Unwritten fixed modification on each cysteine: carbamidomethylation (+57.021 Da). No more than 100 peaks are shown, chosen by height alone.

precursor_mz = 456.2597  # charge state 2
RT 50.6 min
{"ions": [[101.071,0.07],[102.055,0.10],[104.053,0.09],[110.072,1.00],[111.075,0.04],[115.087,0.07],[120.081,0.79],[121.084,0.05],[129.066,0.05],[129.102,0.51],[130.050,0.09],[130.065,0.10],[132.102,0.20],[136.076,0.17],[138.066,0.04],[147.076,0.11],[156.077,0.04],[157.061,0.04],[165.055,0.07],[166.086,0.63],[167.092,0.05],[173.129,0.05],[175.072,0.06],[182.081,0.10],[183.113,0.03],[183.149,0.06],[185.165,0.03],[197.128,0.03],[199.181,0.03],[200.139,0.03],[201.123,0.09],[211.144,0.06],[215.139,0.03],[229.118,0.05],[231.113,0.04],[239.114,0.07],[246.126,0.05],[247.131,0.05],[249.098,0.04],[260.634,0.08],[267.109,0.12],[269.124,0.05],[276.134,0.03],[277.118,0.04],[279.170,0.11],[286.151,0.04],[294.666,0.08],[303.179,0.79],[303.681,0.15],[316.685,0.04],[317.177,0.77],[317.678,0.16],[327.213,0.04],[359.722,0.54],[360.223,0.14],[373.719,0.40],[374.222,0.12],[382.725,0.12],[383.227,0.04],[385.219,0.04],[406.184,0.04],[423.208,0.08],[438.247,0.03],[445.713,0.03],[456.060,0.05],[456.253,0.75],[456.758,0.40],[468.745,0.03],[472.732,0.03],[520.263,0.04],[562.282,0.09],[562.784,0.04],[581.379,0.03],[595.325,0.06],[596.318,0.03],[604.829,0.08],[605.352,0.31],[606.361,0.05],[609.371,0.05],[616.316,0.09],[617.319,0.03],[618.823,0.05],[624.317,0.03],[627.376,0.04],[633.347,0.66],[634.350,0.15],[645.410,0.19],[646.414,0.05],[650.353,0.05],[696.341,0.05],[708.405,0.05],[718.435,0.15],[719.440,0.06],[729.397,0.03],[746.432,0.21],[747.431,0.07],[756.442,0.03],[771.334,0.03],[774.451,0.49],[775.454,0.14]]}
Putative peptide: HERPIIF
Posterior probability: 0.99
Modifications: none; Elemental formula: C43H66N12O10; Theoretical neutral mass: 910.5025 Da; Precursor mass error: +2.6 ppm; Matched intensity: 54%; Cleavages seen: 6 of 6; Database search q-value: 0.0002; From protein: NADP-dependent malic enzyme, mitochondrial (ME3, Q16798); Residues: 433-439; Species: Homo sapiens; Observed mass: 910.505 Da; Residues the ladder does not order: none
Peak identities: 166.086 -> y1 +F | 279.170 -> y2 +I | 645.410 -> y5 +RPI | 774.451 -> y6 +E | 267.109 -> b2 +HE | 423.208 -> b3 +R | 520.263 -> b4 +P | 260.634 -> b4++ | 633.347 -> b5 +I | 317.177 -> b5++ | 746.432 -> b6 +I | 373.719 -> b6++ | 756.442 -> y6-H2O | 249.098 -> b2-H2O | 406.184 -> b3-NH3 | 616.316 -> b5-NH3 | 729.397 -> b6-NH3 | 239.114 -> a2 | 605.352 -> a5 | 718.435 -> a6 | 183.149 -> internal PI-CO | 211.144 -> internal PI | 286.151 -> internal ER | 102.055 -> imm(E) | 110.072 -> imm(H) | 120.081 -> imm(F) | 111.075 -> imm(H) iso1 | 121.084 -> imm(F) iso1 | 167.092 -> y1 iso1 | 317.678 -> b5++ iso1 | 374.222 -> b6++ iso1 | 606.361 -> a5 iso1 | 617.319 -> b5-NH3 iso1 | 634.350 -> b5 iso1 | 646.414 -> y5 iso1 | 719.440 -> a6 iso1 | 747.431 -> b6 iso1 | 775.454 -> y6 iso1

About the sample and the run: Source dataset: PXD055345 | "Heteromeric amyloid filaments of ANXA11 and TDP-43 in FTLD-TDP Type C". The sample was taken from Homo sapiens. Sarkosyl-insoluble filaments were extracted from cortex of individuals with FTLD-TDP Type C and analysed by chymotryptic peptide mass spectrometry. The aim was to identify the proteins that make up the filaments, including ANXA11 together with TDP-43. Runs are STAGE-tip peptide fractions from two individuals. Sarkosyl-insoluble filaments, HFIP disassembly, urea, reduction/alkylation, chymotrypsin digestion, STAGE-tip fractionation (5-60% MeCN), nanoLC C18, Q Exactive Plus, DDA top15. enzyme=chymotrypsin. Acquisition: HCD on Q Exactive Plus.